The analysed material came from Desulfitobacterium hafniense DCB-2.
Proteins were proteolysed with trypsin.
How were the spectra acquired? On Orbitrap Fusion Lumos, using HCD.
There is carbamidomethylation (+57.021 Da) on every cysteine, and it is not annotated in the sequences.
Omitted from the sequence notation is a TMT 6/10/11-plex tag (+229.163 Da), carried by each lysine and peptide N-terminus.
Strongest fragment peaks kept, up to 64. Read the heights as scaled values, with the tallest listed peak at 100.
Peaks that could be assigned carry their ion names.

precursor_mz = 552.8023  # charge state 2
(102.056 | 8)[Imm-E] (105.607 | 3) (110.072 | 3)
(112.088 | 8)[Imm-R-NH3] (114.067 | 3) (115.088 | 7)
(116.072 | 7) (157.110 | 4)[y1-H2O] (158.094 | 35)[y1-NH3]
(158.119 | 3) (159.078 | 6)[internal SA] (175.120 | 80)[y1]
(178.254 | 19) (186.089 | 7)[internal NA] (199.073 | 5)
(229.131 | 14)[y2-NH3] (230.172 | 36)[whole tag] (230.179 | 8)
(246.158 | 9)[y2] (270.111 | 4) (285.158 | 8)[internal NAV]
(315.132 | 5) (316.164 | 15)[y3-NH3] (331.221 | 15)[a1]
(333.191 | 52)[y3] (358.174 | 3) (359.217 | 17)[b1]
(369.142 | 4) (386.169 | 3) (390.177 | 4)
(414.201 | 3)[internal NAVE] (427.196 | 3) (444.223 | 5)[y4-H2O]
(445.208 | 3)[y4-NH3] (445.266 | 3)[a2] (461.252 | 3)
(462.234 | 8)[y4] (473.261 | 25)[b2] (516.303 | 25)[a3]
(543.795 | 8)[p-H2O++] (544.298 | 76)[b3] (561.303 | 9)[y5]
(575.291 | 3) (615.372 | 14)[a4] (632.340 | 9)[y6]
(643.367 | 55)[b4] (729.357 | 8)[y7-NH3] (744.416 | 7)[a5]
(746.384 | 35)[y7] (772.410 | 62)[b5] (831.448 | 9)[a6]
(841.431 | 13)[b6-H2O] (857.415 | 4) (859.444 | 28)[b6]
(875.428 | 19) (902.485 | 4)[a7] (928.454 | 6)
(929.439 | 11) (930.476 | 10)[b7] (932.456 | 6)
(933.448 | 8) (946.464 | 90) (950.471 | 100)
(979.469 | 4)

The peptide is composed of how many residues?
8 amino acid residues.

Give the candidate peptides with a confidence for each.
  ENAVESAR (confidence 99%)

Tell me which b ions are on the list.
b1, b2, b3, b4, b5, b6 and b7.

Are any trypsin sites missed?
No.